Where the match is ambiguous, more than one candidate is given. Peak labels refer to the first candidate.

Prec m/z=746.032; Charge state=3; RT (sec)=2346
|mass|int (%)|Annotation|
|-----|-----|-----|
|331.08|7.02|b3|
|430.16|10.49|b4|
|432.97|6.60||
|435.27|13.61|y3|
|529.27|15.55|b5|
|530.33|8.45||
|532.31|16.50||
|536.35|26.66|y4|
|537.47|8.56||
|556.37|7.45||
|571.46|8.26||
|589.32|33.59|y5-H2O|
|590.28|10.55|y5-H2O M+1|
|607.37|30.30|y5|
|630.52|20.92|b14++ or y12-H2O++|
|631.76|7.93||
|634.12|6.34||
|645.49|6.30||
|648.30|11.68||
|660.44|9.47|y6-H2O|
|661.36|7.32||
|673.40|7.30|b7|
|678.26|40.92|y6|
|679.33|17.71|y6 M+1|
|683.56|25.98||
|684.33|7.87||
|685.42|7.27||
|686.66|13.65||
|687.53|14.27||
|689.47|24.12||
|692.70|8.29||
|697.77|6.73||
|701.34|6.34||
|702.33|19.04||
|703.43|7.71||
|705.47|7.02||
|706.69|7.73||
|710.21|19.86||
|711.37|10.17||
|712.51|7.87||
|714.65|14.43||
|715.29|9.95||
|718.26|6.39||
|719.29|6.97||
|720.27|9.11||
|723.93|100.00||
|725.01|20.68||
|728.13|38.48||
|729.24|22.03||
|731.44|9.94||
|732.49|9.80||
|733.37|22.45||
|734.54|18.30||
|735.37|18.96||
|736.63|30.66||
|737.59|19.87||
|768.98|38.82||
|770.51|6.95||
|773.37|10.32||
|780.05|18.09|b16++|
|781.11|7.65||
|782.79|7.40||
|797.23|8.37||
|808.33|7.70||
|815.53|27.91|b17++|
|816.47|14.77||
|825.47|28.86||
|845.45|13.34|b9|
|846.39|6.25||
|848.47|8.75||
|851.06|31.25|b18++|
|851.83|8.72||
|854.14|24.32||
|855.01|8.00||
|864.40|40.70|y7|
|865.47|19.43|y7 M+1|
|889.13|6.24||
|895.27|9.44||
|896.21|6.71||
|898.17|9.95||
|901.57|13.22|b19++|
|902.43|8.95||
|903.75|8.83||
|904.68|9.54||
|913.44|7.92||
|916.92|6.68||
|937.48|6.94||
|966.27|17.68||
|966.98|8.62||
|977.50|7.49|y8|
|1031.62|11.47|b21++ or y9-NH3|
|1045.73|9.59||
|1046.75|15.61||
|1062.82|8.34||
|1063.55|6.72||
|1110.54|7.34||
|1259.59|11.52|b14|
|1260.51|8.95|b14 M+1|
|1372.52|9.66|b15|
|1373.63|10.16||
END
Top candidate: VC(cam)AVVGSGDNGGDALWAATFLR
Certainty: 99%
Chemical formula: C97H150N28O31S
Calculated mass: 2235.0743 Da
Intensity explained: 31%
Backbone bonds with an ion: 11 of 21
Observed mass: 2235.074 Da
Order taken from the database: V1-A3, G6-S7, G8-D9, N10-A14, F20-R22

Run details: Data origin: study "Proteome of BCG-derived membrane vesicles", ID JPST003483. organism=Mycobacterium tuberculosis variant bovis BCG. Protein digestion was performed with trypsin. What were the spectra measured on? LTQ Orbitrap Velos Pro. Fragment m/z values are accurate only to about 0.5.